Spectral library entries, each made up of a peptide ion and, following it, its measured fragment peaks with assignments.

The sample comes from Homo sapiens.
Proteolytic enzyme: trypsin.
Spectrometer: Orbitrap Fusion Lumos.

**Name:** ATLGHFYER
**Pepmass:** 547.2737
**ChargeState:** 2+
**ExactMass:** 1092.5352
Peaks
mz=110.071 relInt=16 annotation=H immonium
mz=112.039 relInt=13
mz=120.080 relInt=8 annotation=F immonium
mz=129.065 relInt=26
mz=129.101 relInt=14
mz=130.049 relInt=9
mz=130.085 relInt=7
mz=136.075 relInt=5 annotation=Y immonium
mz=145.096 relInt=19 annotation=a2
mz=147.112 relInt=22
mz=155.081 relInt=5 annotation=b2-H2O
mz=173.091 relInt=24 annotation=b2
mz=175.118 relInt=22 annotation=y1
mz=187.143 relInt=10
mz=195.086 relInt=9 annotation=internal-GH
mz=198.087 relInt=8
mz=216.097 relInt=15
mz=226.082 relInt=8
mz=227.065 relInt=7
mz=240.097 relInt=19
mz=240.173 relInt=5
mz=244.092 relInt=21
mz=268.165 relInt=9 annotation=b3-H2O
mz=278.153 relInt=50
mz=285.133 relInt=6 annotation=internal-HF
mz=308.170 relInt=7 annotation=internal-LGH
mz=328.113 relInt=9
mz=346.126 relInt=5
mz=373.134 relInt=5
mz=376.179 relInt=41 annotation=y5^2
mz=387.171 relInt=6
mz=393.180 relInt=31
mz=404.690 relInt=36 annotation=y6^2
mz=439.147 relInt=10
mz=445.194 relInt=5
mz=452.260 relInt=7 annotation=a5
mz=456.171 relInt=6
mz=457.158 relInt=6
mz=461.232 relInt=33 annotation=y7^2
mz=467.224 relInt=20 annotation=y3
mz=474.208 relInt=18
mz=480.256 relInt=7 annotation=b5
mz=492.249 relInt=26
mz=511.756 relInt=19 annotation=y8^2
mz=516.750 relInt=7
mz=538.270 relInt=20 annotation=prec-H2O^2
mz=560.221 relInt=6
mz=575.299 relInt=11
mz=585.216 relInt=6
mz=614.293 relInt=61 annotation=y4
mz=621.292 relInt=16
mz=670.266 relInt=9
mz=703.365 relInt=5
mz=722.339 relInt=33
mz=751.353 relInt=30 annotation=y5
mz=808.373 relInt=100 annotation=y6
mz=819.356 relInt=12
mz=837.364 relInt=58
mz=850.429 relInt=15
mz=921.456 relInt=40 annotation=y7
mz=930.384 relInt=6
mz=948.396 relInt=20
mz=965.433 relInt=5
mz=989.462 relInt=8
Chance of being right: 0.99